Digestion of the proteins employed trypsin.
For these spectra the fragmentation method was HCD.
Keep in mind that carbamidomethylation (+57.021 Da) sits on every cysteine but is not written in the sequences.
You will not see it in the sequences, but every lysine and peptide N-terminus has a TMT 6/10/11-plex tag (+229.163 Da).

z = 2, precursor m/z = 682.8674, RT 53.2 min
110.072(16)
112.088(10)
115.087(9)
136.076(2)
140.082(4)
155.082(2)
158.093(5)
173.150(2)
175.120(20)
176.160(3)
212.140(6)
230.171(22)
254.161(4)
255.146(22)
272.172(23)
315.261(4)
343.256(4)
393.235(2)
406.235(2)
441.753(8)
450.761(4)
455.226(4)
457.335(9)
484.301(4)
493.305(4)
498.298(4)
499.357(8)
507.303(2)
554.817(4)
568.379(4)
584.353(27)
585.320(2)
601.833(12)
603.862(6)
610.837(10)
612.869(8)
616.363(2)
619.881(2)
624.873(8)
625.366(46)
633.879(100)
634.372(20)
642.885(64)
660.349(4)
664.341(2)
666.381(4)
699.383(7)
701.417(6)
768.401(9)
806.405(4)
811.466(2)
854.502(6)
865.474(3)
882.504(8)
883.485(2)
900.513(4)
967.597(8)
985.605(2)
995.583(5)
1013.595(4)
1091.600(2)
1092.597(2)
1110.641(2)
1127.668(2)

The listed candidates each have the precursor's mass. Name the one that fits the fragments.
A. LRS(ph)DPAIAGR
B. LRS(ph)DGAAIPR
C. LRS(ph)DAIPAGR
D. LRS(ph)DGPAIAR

The answer is B. b and y ions that find a matching peak: 5 for A, 7 for B, 5 for C and 5 for D.

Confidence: 99%
Fragment assignments:
imm R-17: 112.09
y1-17: 158.09
y1: 175.12
intact tag: 230.17
y2-18: 254.16
y2-17: 255.15
y2: 272.17
a1: 315.26
b1: 343.26
b6-98^2: 406.24
b7-98^2: 441.75
b6^2: 455.23
b8-98^2: 498.30
b2: 499.36
b3-98: 568.38
y6: 584.35
p-98^2: 633.88
y7: 699.38
y8-98: 768.40
b6-98: 811.47
b7-98: 882.50
b8-98: 995.58